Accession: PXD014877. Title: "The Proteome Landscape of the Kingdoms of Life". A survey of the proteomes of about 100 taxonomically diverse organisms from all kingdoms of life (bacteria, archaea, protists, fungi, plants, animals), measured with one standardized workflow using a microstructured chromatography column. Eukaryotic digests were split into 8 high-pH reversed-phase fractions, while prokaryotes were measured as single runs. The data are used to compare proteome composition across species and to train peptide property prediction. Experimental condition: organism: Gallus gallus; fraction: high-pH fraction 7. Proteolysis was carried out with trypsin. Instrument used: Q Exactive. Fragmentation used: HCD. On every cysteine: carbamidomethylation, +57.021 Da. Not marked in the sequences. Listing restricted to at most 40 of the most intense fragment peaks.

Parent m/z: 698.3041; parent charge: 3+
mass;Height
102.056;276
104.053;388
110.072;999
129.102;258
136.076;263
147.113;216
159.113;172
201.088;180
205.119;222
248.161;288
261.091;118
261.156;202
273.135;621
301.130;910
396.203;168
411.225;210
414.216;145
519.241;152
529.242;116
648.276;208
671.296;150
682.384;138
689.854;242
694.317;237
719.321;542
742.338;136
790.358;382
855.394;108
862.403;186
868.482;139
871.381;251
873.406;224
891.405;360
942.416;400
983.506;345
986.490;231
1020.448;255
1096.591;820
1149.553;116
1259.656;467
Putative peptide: VGGEQAEAEAMETAAEEENK [very strong, 99%]
PTMs: none
Molecular formula: C83H133N23O38S
Precursor mass error: +0.1 ppm
Intensity explained: 34%
Protein's organism: Gallus gallus
Order not shown by the fragments: V1-E7, A15-E16
What each peak is: 102.056: imm. E; 104.053: imm. M; 129.102: a2+; 147.113: y1+; 261.156: y2+; 519.241: y4+; 671.296: b7+; 719.321: y6+; 742.338: b8+; 790.358: y7+; 871.381: b9+; 891.405: y8+; 942.416: b10+; 1020.448: y9+
Likely also present: HYIDSVSALYTK, 2+, precursor 698.86. Ions: 248.161: y2+; 301.130: b2+; 411.225: y3+; 414.216: b3+; 529.242: b4+; 868.482: y8+; 873.406: b8+; 983.506: y9+; 986.490: b9+; 1096.591: y10+; 1149.553: b10+; 1259.656: y11+